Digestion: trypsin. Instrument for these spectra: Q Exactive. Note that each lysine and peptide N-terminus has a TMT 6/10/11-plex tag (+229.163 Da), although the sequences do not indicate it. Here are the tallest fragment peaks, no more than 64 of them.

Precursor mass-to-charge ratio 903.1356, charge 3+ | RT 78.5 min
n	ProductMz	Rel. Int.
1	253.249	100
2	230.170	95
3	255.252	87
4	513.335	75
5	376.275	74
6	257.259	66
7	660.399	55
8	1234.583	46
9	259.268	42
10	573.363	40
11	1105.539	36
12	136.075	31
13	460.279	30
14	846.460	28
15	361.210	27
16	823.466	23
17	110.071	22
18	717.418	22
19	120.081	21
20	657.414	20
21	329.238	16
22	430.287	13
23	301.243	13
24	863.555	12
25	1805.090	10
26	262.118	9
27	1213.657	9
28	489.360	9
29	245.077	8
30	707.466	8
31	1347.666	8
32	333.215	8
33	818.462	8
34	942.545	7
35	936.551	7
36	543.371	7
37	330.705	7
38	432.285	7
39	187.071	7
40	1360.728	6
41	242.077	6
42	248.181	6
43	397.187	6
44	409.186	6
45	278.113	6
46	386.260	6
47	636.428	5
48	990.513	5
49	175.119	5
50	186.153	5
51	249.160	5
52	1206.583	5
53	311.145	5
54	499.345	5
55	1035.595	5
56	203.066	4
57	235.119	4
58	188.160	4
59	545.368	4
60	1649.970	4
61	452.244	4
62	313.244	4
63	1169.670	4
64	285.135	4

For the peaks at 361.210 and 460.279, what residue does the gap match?
Difference 99.069, in line with valine (V) (residue mass 99.068).

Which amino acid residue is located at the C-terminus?
K, that is, lysine.

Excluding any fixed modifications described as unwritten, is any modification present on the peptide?
None to report.

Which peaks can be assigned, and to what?
376.28 y1 +K, 513.34 y2 +H, 330.71 y3(2+) +F, 823.47 y4 +Y, 936.55 y5 +L, 1213.66 y8 +GGY, 1360.73 y9 +F, 361.21 b1 +M, 460.28 b2 +V, 573.36 b3 +L, 660.40 b4 +S, 717.42 b5 +G, 846.46 b6 +E, 990.51 b8 +GS, 1105.54 b9 +D, 1234.58 b10 +E, 1347.67 b11 +I, 333.22 a1, 432.29 a2, 545.37 a3, 818.46 a6, 1206.58 a10, 187.07 internal GE, 203.07 internal SD, 245.08 internal DE, 262.12 internal FGG, 278.11 internal GGY, 285.14 internal FH, 110.07 imm(H), 120.08 imm(F), 136.08 imm(Y), 230.17 whole tag

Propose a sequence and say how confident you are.
1) MVLSGEGSDEIFGGYLYFHK 99%
Another precursor seems to contribute: VTLNIGDGVAFLK, charge 2, m/z 903.05; its peaks: 430.29 b2, 489.36 y2, 543.37 b3, 636.43 y3, 657.41 b4, 707.47 y4, 863.56 y6, 942.55 b7, 1169.67 b10